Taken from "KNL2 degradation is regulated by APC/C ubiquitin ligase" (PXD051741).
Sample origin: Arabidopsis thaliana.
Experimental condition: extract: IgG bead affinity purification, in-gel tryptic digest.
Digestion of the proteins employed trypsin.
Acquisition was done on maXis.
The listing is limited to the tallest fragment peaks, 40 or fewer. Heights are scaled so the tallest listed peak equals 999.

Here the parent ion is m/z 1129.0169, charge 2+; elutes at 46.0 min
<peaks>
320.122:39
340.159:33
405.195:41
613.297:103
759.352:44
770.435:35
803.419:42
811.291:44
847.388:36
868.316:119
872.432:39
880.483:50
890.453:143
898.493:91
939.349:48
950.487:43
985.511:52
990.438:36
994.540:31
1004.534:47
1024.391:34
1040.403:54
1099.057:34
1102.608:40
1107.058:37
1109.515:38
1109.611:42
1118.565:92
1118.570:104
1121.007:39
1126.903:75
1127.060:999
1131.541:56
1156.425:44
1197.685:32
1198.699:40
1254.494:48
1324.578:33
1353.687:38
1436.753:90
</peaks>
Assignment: SSSTEATLLLVDTAGC[Carbamidomethyl]DMEEK
Confidence: 90%
Mass error: +2.4 ppm
Bond coverage: 8 of 20
Neutral mass: 2256.019 Da
Fragment annotation:
405.20	y3
759.35	b8-18
811.29	y6
868.32	y7
872.43	b9-18
890.45	b9
939.35	y8
985.51	b10-18
1040.40	y9
1102.61	b11
1254.49	y11